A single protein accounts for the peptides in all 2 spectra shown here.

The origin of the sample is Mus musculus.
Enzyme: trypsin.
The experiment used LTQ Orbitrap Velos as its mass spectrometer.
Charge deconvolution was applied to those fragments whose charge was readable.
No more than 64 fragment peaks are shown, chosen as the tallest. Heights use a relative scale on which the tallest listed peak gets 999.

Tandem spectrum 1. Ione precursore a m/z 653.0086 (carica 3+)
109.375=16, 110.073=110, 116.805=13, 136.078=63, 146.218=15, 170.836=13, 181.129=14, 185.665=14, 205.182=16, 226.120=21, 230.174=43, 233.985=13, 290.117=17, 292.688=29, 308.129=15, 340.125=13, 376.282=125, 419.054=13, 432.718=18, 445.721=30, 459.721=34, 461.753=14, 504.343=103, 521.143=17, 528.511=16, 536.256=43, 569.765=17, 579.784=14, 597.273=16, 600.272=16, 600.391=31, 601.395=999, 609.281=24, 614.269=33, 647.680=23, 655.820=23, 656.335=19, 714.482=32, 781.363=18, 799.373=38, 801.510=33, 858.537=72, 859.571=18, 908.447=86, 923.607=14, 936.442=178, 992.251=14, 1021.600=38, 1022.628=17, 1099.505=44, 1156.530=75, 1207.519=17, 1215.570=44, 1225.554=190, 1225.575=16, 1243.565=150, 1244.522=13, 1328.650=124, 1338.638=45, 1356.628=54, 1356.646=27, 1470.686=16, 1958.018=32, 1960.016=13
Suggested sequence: DSHTRTTHYGSLPQK(+229.16) (confidence 99%)
Assigned peaks: H immonium 110.07; Y immonium 136.08; internal-PQ 226.12; intact tag 230.17; internal-YGS-H2O 290.12; y3-NH3 2+ 292.69; internal-YGS 308.13; b3 340.13; y1 376.28; b8-H2O 2+ 459.72; y2 504.34; b10-H2O 2+ 569.77; y3 601.40; y4 714.48; b7-H2O 781.36; b7 799.37; y5 801.51; y6 858.54; a8 908.45; b8 936.44; y7 1021.60; b9 1099.51; b10 1156.53; a11 1215.57; b11-H2O 1225.55; b11 1243.57; a12 1328.65; b12-H2O 1338.64; b12 1356.65

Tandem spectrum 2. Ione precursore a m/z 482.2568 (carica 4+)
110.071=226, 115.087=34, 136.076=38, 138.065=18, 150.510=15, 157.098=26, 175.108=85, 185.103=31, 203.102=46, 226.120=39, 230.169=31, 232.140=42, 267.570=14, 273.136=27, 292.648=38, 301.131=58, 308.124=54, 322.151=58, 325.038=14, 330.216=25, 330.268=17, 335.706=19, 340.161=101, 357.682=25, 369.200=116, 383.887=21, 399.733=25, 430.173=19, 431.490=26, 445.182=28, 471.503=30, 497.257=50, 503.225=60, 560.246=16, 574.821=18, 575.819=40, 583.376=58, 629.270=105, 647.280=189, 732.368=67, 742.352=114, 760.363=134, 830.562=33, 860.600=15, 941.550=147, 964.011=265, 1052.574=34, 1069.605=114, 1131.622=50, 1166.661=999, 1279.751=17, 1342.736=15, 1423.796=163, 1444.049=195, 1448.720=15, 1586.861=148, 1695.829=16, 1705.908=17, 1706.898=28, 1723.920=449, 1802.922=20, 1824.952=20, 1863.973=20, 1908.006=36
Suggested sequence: TTHYGSLPQK(+229.16)SQHGR (confidence 99%)
Assigned peaks: H immonium 110.07; Y immonium 136.08; a2 175.11; y3 2+ 185.10; b2 203.10; internal-PQ 226.12; intact tag 230.17; y2 232.14; internal-HY-CO 273.14; y5 2+ 292.65; internal-HY 301.13; internal-YGS 308.12; b3-H2O 322.15; b3 340.16; y3 369.20; internal-HYGS 445.18; y4 497.26; b4 503.23; b5 560.25; y8-H2O 2+ 574.82; internal-PQK(+229.16) 583.38; b6-H2O 629.27; b6 647.28; a7 732.37; b7-H2O 742.35; b7 760.36; y6 941.55; y7-NH3 1052.57; y7 1069.61; y8 1166.66; y9 1279.75; b10 1342.74; y11 1423.80; y12 1586.86; y13-H2O 1705.91; y13-NH3 1706.90; y13 1723.92; y14 1824.95

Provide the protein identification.
Myelin basic protein (Mbp, P04370).

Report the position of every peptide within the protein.
DSHTRTTHYGSLPQK (191-205), TTHYGSLPQKSQHGR (196-210).

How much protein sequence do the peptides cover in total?
The covered part amounts to 20 of 250 residues (8%).